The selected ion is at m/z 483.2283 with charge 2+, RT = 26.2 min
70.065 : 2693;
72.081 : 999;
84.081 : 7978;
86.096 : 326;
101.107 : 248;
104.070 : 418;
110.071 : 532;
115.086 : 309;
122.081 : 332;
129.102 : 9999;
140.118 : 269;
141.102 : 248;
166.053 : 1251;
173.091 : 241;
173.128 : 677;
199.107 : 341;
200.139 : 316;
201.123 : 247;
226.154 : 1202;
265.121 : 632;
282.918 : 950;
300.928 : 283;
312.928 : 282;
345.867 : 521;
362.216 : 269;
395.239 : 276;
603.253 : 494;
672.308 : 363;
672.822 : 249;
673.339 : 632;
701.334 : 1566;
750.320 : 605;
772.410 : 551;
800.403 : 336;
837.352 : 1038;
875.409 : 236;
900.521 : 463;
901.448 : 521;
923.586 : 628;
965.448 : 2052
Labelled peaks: y1 +M[Oxidation] = 166.053, y2 +V = 265.121, y6 = 603.253, y7 +F = 750.320, y8 +S = 837.352, b7 = 701.334, b8 +V = 800.403, y2-CH4SO = 201.123, b2-NH3 = 199.107, a1 = 101.107, a7 = 673.339, a8 = 772.410, parent = 965.448, imm. V = 72.081, imm. K-NH3 = 84.081, imm. H = 110.071
Candidates, best first:
1. KSFGGSHVM[Oxidation] (prob. 99%)
Molecular formula: C41H64N12O13S | Monoisotopic mass: 964.4437 Da | Intensity explained: 47% | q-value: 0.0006 | Observed mass: 964.442 Da | Residues whose order the peaks leave open: G4-H7

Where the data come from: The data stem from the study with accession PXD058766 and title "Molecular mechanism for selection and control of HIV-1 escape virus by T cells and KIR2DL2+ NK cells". Species listed for the study: Homo sapiens and Human immunodeficiency virus 1. The peptides went into the measurement without being digested by a protease. Tandem mass spectra were obtained on Q Exactive HF.